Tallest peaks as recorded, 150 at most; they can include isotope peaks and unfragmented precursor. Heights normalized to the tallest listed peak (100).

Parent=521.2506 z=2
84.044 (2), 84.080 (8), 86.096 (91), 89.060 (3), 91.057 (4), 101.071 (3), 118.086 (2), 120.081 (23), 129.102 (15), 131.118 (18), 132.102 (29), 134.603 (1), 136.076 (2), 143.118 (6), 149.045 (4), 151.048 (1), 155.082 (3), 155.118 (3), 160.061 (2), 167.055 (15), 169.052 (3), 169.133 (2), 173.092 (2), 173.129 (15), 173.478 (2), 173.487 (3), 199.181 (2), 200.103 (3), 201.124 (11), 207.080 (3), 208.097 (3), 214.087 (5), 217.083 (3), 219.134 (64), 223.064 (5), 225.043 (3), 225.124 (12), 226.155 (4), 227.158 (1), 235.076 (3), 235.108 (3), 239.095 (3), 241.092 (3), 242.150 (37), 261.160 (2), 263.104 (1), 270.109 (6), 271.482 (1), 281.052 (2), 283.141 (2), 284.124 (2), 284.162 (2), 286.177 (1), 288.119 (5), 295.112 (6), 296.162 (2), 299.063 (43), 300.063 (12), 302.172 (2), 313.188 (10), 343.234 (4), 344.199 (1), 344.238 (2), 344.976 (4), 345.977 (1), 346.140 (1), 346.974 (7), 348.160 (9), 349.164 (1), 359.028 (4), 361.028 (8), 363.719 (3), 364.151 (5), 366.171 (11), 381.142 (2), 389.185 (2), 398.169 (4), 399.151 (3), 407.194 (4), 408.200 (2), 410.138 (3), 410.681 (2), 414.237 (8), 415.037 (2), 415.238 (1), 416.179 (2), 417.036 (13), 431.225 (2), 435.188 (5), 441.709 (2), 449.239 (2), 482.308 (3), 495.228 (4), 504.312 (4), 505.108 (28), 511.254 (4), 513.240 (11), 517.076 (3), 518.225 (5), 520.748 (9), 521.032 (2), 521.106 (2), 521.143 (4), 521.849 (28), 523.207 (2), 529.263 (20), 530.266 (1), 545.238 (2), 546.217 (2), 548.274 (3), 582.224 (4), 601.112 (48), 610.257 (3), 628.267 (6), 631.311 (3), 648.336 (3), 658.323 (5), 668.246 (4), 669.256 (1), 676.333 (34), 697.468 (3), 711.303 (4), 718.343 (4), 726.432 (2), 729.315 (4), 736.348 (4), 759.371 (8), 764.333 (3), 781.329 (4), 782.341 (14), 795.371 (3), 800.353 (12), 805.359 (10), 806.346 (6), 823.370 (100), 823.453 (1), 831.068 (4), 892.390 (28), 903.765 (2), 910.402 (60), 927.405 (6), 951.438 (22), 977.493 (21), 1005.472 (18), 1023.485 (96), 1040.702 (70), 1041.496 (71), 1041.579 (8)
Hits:
- LQATDFM[Oxidation]SL | firm
PTMs: oxidation on M7; Elemental formula: C45H72N10O16S; Calculated monoisotopic mass: 1040.4848 Da; Precursor error: +1.7 ppm; Matched intensity: 52%; Bond coverage: 7 of 8; Taxon: Homo sapiens; Precursor neutral mass: 1040.487 Da
What each peak is: 84.044 imm(Q-NH3), 86.096 imm(L/I), 101.071 imm(Q), 120.081 imm(F), 132.102 y1, 155.082 int. AT-H2O, 173.092 int. AT, 200.103 int. QA, 201.124 y2-H2O, 207.080 int. M[Oxidation]S-CO, 217.083 int. TD, 219.134 y2, 225.124 b2-NH3, 235.076 int. M[Oxidation]S, 235.108 int. DF-CO, 242.150 b2, 263.104 int. DF, 270.109 int. ATD-H2O, 288.119 int. ATD, 295.112 int. FM[Oxidation], 296.162 b3-NH3, 302.172 y3-CH4SO, 313.188 b3, 346.140 int. TDF-H2O, 348.160 y3-H2O, 349.164 y3-H2O isotope, 364.151 int. TDF, 366.171 y3, 410.138 int. DFM[Oxidation], 414.237 b4, 415.238 b4 isotope, 416.179 int. QATD, 435.188 int. ATDF, 449.239 y4-CH4SO, 495.228 y4-H2O, 511.254 b5-H2O, 513.240 y4, 529.263 b5, 530.266 b5 isotope, 610.257 y5-H2O, 628.267 y5, 648.336 a6, 658.323 b6-H2O, 676.333 b6, 711.303 y6-H2O, 729.315 y6, 759.371 b7-CH4SO, 782.341 y7-H2O, 795.371 a7, 800.353 y7, 805.359 b7-H2O, 806.346 b7-NH3, 823.370 b7, 892.390 b8-H2O, 910.402 b8, 1041.496 p

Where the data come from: The biological source of the sample is Homo sapiens. Sample details: run type: fraction series; strain: SK-N-MC expressing HLA-A*02:01; material: cells; health: Ewing sarcoma; treatment: untreated; extract: HLA class I peptides (bb7.2 immunoprecipitation); fraction: 10. Note that the peptides were measured with no protease digestion. Instrument = Orbitrap Fusion.